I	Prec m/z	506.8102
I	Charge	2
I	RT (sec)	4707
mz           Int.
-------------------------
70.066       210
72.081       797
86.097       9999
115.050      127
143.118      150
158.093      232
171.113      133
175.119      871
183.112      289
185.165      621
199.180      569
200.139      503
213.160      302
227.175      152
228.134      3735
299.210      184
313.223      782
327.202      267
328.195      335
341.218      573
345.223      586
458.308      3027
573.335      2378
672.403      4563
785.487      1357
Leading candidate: GGLIVDIGLR
Confidence: 99%
Could also be: none
Explained intensity: 97%
Bonds covered: 7 of 9
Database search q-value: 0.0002
Observed mass: 1011.606 Da
Fragment matches:
175.12 → y(1)
345.22 → y(3)
458.31 → y(4)
573.34 → y(5)
672.40 → y(6)
785.49 → y(7)
115.05 → b(2)
228.13 → b(3)
341.22 → b(4)
158.09 → y(1)-NH3
328.20 → y(3)-NH3
200.14 → a(3)
313.22 → a(4)
143.12 → internal GL-CO
171.11 → internal GL
185.17 → internal IV-CO
199.18 → internal LI-CO
213.16 → internal IV
227.18 → internal LI
72.08 → imm. V
86.10 → imm. L/I

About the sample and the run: Source organism: Microbacterium sp. The sample was digested using trypsin. Spectrometer: Q Exactive HF.